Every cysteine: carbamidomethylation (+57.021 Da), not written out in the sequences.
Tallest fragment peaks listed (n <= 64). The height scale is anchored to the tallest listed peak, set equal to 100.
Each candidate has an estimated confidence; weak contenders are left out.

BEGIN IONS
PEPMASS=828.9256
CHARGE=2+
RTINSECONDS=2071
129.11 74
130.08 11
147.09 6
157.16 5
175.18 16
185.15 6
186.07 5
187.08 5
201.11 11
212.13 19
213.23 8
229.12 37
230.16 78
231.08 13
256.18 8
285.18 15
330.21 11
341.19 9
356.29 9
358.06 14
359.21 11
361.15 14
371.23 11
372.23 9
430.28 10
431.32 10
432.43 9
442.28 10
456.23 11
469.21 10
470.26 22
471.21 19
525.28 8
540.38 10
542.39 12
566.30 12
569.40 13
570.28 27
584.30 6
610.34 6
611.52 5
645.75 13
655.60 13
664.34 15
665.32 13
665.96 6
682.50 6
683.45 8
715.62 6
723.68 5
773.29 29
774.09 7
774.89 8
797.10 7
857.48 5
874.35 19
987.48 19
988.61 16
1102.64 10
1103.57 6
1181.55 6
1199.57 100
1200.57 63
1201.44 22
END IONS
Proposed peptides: {"VETKPDLTPVTDADR": 0.99}
Modified residues: none | Theoretical neutral mass: 1655.8366 Da | Error: +0.0 ppm | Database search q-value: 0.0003 | Protein match: Histidinol-phosphatase (MSMEG_2083, A0QU56) | Location: 33-47 | Precursor neutral mass: 1655.837 Da
What each peak is: 175.18 -> y1 | 361.15 -> y3 | 773.29 -> y7 | 874.35 -> y8 | 987.48 -> y9 | 1102.64 -> y10 | 1199.57 -> y11 | 664.34 -> y12²⁺ | 229.12 -> b2 | 330.21 -> b3 | 157.16 -> y1-H2O | 857.48 -> y8-NH3 | 201.11 -> a2 | 430.28 -> a4 | 1103.57 -> y10 13C | 1200.57 -> y11 13C

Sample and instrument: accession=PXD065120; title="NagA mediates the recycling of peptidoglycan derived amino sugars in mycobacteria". The biological material was derived from Mycolicibacterium smegmatis. Recorded for this sample: material: whole cells; medium: Middlebrook 7H9; time: mid-exponential phase (OD600 0.8); genotype: nagA deletion mutant. Proteolytic enzyme: trypsin. Acquisition was done on Orbitrap Fusion. Expect fragment mass errors of up to 0.5 m/z.